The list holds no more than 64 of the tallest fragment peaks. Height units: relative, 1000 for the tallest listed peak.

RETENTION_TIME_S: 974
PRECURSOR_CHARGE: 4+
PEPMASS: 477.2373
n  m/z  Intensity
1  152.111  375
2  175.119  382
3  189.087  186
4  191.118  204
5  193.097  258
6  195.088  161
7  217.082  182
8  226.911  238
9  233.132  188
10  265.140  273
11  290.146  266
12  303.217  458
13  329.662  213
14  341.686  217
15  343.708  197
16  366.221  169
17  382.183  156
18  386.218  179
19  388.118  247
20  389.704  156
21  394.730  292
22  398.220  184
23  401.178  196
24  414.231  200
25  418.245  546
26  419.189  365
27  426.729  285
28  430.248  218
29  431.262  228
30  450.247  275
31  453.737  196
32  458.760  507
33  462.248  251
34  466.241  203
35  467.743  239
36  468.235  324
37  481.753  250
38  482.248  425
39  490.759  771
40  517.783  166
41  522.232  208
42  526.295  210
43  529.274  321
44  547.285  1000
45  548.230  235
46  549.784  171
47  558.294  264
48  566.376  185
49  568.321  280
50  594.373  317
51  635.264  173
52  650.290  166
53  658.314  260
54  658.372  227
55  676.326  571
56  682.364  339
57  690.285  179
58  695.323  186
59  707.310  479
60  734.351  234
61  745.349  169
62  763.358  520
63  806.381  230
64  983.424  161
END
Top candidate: QM[+15.9949]RIIHGAGYSEEDRK - 0.45 or QM[+15.9949]RIIHGAGYSEEDKR - 0.30 or another sequence or form - 0.25
Annotation (first sequence): 152.111 y2++ | 189.087 int. SE-CO | 195.088 int. HG | 217.082 int. SE | 265.140 y4-H2O++ | 303.217 y2+ | 329.662 y5-H2O++ | 382.183 y6++ | 389.704 b6-NH3++ | 398.220 b6++ | 401.178 int. EDR | 418.245 y3+ | 426.729 b7++ | 453.737 b8-NH3++ | 462.248 b8++ | 481.753 b9-H2O++ | 482.248 b9-NH3++ | 490.759 b9++ | 529.274 y4-H2O+ | 547.285 y4+ | 594.373 b5-CH4SO+ | 658.314 y5-H2O+ | 658.372 b5+ | 676.326 y5+ | 745.349 y6-H2O+ | 763.358 y6+

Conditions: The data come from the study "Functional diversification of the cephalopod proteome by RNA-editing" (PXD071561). Species sampled: Doryteuthis pealeii. Protease for the digest: trypsin. Instrument and fragmentation method: Orbitrap Exploris 480, HCD.